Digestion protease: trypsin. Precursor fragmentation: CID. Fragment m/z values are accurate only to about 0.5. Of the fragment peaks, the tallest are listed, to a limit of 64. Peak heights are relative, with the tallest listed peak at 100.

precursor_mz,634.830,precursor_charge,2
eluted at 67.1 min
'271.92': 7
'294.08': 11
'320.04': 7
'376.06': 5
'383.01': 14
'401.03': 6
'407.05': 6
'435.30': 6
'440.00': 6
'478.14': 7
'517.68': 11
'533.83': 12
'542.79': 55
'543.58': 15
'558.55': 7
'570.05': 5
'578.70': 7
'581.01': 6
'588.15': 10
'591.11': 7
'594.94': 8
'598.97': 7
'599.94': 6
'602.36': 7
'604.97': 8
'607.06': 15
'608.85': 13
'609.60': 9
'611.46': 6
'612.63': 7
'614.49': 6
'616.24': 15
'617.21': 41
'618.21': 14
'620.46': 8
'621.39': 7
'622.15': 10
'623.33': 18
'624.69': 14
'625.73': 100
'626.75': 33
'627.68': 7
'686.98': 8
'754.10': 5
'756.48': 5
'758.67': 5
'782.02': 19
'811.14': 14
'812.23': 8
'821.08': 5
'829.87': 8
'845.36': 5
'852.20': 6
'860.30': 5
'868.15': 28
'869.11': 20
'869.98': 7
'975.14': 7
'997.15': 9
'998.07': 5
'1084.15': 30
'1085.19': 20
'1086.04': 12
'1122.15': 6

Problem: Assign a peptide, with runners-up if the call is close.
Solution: ALSEGGFEALFK
Reliability: 0.99

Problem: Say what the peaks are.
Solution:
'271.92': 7 b3+
'294.08': 11 y2+
'320.04': 7 unknown
'376.06': 5 unknown
'383.01': 14 b4-H2O+
'401.03': 6 b4+
'407.05': 6 y3+
'435.30': 6 unknown
'440.00': 6 b5-H2O+
'478.14': 7 y4+
'517.68': 11 unknown
'533.83': 12 unknown
'542.79': 55 y10++
'543.58': 15 unknown
'558.55': 7 unknown
'570.05': 5 unknown
'578.70': 7 unknown
'581.01': 6 unknown
'588.15': 10 unknown
'591.11': 7 unknown
'594.94': 8 unknown
'598.97': 7 unknown
'599.94': 6 unknown
'602.36': 7 unknown
'604.97': 8 unknown
'607.06': 15 y5+
'608.85': 13 unknown
'609.60': 9 unknown
'611.46': 6 unknown
'612.63': 7 unknown
'614.49': 6 unknown
'616.24': 15 unknown
'617.21': 41 unknown
'618.21': 14 unknown
'620.46': 8 unknown
'621.39': 7 unknown
'622.15': 10 unknown
'623.33': 18 unknown
'624.69': 14 unknown
'625.73': 100 precursor-H2O++
'626.75': 33 unknown
'627.68': 7 unknown
'686.98': 8 unknown
'754.10': 5 y6+
'756.48': 5 unknown
'758.67': 5 unknown
'782.02': 19 unknown
'811.14': 14 y7+
'812.23': 8 y7+ isotope
'821.08': 5 unknown
'829.87': 8 unknown
'845.36': 5 unknown
'852.20': 6 unknown
'860.30': 5 unknown
'868.15': 28 y8+
'869.11': 20 y8+ isotope
'869.98': 7 unknown
'975.14': 7 b10+
'997.15': 9 y9+
'998.07': 5 y9+ isotope
'1084.15': 30 y10+
'1085.19': 20 y10+ isotope
'1086.04': 12 unknown
'1122.15': 6 b11+